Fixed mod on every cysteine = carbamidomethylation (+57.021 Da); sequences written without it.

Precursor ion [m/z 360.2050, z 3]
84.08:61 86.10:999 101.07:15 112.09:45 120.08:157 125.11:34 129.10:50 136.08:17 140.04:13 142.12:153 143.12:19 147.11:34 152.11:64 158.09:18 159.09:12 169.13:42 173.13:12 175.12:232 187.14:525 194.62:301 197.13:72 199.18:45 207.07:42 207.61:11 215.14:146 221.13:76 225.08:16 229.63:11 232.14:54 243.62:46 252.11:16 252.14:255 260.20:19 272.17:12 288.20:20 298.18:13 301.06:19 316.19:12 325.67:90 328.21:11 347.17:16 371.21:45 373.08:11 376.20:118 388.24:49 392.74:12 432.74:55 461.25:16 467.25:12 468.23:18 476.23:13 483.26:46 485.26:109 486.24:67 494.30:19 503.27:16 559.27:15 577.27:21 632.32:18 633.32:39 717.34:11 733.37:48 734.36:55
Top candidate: LTITFN(deam)GRR
Confidence: confident
Next best: nothing close
Modifications: deamidation on N6; Error: +0.1 ppm; Explained intensity: 76%; Protein's organism: Dreissena polymorpha; Neutral mass: 1077.593 Da; Residues whose order the peaks leave open: G7-R8
Peak assignments: 86.10: L/I immonium | 187.14: a2 | 194.62: y3++ | 252.14: y4++ | 175.12: y1 | 120.08: F immonium | 215.14: b2 | 376.20: y6++ | 485.26: y4-H2O | 325.67: y5++ | 197.13: b2-H2O | 486.24: y4-NH3 | 734.36: y6-NH3 | 432.74: y7++ | 388.24: y3 | 733.37: y6-H2O | 483.26: y8++ | 243.62: y4-NH3++ | 371.21: y3-NH3 | 112.09: R-NH3 immonium | 158.09: y1-NH3 | 503.27: y4 | 298.18: int(TIT-H2O) | 476.23: int(FN(deam)GR) | 316.19: int(TIT)

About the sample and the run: Derived from Dreissena polymorpha. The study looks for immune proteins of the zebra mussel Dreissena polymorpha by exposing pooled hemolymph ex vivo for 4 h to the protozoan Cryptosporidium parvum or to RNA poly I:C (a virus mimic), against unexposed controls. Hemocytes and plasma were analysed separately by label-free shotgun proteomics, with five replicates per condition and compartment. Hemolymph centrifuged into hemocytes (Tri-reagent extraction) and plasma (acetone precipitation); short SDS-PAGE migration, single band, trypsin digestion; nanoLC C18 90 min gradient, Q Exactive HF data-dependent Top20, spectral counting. The protease here was trypsin. Mass spectrometer: Q Exactive HF.